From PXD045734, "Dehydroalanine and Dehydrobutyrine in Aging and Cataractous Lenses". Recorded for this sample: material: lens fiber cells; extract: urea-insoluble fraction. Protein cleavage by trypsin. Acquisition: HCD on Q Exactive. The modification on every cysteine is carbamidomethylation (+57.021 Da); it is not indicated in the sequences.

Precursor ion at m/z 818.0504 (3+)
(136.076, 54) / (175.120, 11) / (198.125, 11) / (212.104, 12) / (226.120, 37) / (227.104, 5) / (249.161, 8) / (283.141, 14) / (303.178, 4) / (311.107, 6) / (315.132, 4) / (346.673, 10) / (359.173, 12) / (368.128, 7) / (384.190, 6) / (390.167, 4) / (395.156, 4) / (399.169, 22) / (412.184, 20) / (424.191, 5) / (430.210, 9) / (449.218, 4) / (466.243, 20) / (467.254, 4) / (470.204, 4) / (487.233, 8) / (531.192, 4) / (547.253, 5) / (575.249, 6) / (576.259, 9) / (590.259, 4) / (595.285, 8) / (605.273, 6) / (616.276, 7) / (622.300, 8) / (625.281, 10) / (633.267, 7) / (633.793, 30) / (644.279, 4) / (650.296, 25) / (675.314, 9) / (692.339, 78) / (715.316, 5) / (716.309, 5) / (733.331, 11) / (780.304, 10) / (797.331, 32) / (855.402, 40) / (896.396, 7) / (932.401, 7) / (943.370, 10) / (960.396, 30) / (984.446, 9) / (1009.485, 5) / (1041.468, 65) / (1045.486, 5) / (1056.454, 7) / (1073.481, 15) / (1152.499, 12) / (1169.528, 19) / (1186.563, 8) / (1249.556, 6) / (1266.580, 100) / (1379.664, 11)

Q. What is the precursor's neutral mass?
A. Take the m/z, subtract 1.00728, multiply what remains by 3, and you get 2451.129 Da.

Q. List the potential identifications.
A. PNFAGYM[Oxidation]YILPQGEYPEYQR (0.99)

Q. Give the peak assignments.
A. y1 = 175.120, y2 = 303.178, y3 = 466.243, y4 = 595.285, y5 = 692.339, y5^2 = 346.673, y6 = 855.402, y7 = 984.446, y8 = 1041.468, y9 = 1169.528, y10 = 1266.580, y10^2 = 633.793, y11 = 1379.664, b2 = 212.104, b3 = 359.173, b4 = 430.210, b5 = 487.233, b6 = 650.296, b7 = 797.331, b8 = 960.396, b9 = 1073.481, b10 = 1186.563, y3-NH3 = 449.218, y5-NH3 = 675.314, y9-NH3 = 1152.499, y9-H2O^2 = 576.259, y10-NH3 = 1249.556, y10-NH3^2 = 625.281, b5-NH3 = 470.204, b6-NH3 = 633.267, b7-CH4SO = 733.331, b7-NH3 = 780.304, b8-CH4SO = 896.396, b8-NH3 = 943.370, b9-CH4SO = 1009.485, b9-NH3 = 1056.454, a6 = 622.300, a8 = 932.401, a9 = 1045.486, int(PQ-CO) = 198.125, int(PQ) = 226.120, int(PE) = 227.104, int(PQG) = 283.141, int(YM[Oxidation]) = 311.107, int(QGE) = 315.132, int(GYM[Oxidation]) = 368.128, int(EYP) = 390.167, int(PQGE) = 412.184, int(M[Oxidation]YI) = 424.191, int(GYM[Oxidation]Y) = 531.192, int(PQGEY) = 575.249, imm Y = 136.076

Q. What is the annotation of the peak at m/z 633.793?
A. At m/z 633.793 the ion is y10^2, which denotes the last 10 residues (PQGEYPEYQR), charge 2+.